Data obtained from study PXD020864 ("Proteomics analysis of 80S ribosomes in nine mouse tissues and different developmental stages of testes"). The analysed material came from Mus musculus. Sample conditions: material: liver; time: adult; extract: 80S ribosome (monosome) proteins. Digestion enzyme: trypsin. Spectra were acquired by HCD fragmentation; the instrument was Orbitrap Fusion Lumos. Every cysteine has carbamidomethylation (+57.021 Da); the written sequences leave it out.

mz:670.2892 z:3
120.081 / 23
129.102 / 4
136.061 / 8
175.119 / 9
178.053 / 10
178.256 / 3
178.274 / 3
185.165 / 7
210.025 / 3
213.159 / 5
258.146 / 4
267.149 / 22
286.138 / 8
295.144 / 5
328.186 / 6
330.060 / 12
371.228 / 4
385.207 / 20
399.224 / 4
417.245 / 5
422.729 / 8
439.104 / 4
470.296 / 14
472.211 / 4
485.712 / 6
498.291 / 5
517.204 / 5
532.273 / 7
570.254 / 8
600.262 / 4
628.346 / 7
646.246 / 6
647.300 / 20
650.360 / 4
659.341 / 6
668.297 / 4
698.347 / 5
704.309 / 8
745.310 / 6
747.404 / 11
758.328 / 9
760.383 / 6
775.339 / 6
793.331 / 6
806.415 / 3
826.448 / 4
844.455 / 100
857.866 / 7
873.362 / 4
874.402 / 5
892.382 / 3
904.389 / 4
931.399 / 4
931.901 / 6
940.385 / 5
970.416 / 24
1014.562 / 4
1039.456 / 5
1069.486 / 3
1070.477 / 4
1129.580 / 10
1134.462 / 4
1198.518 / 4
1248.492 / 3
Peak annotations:
y8	970.416
immonium F	120.081
a2	267.149
y1	175.119
y6	758.328
y14++	857.866
y15++ 13C	931.901
y8++	485.712
b2	295.144
int. ESYH	517.204
b8	1039.456
b7	940.385
y4	600.262
y15++	931.399
y10	1198.518
y11++	668.297
y3	472.211
y7	873.362
y9	1069.486
Rank 1: FFESYHEVPDGTQCHR
Posterior probability: 99%
Chemical formula: C88H121N25O28S; Precursor error: -3.8 ppm; Intensity explained: 28%; Protein match: NADH dehydrogenase [ubiquinone] 1 alpha subcomplex subunit 11 (Ndufa11, Q9D8B4); Residues: 5-20; Precursor neutral mass: 2007.846 Da; Stretches of unproven order: E3-Y5, G11-T12, C14-H15